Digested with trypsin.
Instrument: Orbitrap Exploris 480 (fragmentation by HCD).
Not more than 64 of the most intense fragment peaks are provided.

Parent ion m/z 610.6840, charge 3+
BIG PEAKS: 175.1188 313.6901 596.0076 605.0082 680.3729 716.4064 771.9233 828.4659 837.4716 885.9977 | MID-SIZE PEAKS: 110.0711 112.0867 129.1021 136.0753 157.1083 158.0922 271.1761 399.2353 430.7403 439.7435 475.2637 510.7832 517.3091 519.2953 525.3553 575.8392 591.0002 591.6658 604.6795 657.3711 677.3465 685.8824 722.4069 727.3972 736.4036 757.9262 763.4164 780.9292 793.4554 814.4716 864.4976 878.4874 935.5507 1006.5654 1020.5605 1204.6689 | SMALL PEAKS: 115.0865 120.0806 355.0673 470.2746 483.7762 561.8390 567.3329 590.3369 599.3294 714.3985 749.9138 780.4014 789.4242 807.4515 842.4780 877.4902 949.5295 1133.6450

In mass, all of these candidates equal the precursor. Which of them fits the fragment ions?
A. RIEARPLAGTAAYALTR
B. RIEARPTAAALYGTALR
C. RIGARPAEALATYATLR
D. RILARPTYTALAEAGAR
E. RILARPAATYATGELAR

RIEARPTAAALYGTALR (B). Matched b and y fragment ions: 10 for A, 21 for B, 6 for C, 4 for D and 5 for E.

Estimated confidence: near certain, 99%
Explained peaks: 112.0867 Imm-R-NH3, 136.0753 Imm-Y, 157.1083 y1-H2O, 158.0922 y1-NH3, 175.1188 y1, 271.1761 y2-NH3, 313.6901 b5++, 399.2353 b3, 439.7435 b8-NH3++, 470.2746 b4, 475.2637 b9-NH3++, 483.7762 b9++, 510.7832 b10-NH3++, 517.3091 y5, 519.2953 b10++, 575.8392 b11++, 604.6795 precursor-H2O+++, 605.0082 precursor-NH3+++, 657.3711 b12++, 680.3729 y6, 685.8824 b13++, 716.4064 y14++, 727.3972 b14-H2O++, 736.4036 b14++, 763.4164 b15-NH3++, 771.9233 b15++, 780.9292 y15++, 793.4554 y7, 807.4515 b7-NH3, 828.4659 b16++, 837.4716 y16++, 864.4976 y8, 878.4874 b8-NH3, 949.5295 b9-NH3, 1006.5654 y10, 1020.5605 b10-NH3, 1133.6450 b11-NH3, 1204.6689 y12